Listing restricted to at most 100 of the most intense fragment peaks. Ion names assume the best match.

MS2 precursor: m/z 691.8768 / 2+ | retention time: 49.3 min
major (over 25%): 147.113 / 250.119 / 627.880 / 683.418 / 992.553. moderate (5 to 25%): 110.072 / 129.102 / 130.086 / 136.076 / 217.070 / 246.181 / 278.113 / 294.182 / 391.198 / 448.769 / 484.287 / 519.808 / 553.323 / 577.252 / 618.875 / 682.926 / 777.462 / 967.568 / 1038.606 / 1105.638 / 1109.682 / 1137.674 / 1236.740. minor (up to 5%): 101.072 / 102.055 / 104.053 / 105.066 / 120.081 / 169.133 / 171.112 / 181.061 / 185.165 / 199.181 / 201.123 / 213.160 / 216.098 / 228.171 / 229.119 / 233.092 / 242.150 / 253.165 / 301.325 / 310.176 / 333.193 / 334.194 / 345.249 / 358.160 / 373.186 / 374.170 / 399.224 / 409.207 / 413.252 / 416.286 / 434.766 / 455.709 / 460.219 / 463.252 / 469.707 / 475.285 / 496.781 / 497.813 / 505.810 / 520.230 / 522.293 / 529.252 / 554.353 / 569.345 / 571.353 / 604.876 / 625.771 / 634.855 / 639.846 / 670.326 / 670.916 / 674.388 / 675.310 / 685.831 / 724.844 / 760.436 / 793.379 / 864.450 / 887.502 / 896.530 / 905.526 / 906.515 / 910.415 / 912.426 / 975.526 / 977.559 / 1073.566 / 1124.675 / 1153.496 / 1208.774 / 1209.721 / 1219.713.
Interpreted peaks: 250.119 is a2 | 992.553 is y8 | 147.113 is y1 | 278.113 is b2 | 1105.638 is y9 | 129.102 is y1-H2O | 777.462 is y6 | 391.198 is b3 | 130.086 is y1-NH3 | 136.076 is immonium Y | 553.323 is y9 2+ | 634.855 is y10 2+ | 310.176 is y2 | 905.526 is y7 | 101.072 is immonium Q | 1073.566 is b9 | 975.526 is y8-NH3 | 460.219 is b4-H2O | 887.502 is y7-H2O | 760.436 is y6-NH3 | 373.186 is b3-H2O | 374.170 is b3-NH3 | 496.781 is y8 2+
First choice: NYLSQPRLTYK
Confidence in the match: 99%
Molecular formula: C63H99N17O18 | Intensity explained: 35% | Bond coverage: 7 of 10 | Protein match: V-type proton ATPase subunit B, brain isoform (Atp6v1b2, P62814) | Position in protein: 38-48 | Precursor neutral mass: 1381.739 Da | Residues the ladder does not order: P6-T9

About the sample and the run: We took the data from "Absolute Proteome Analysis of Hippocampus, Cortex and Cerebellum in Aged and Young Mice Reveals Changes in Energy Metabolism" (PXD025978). Source organism: Mus musculus. Recorded for this sample: strain: C57BL/10J; extract: SDS lysate, MED FASP LysC and trypsin digest. Protease used: trypsin. Run on Q Exactive HF, fragmented with HCD.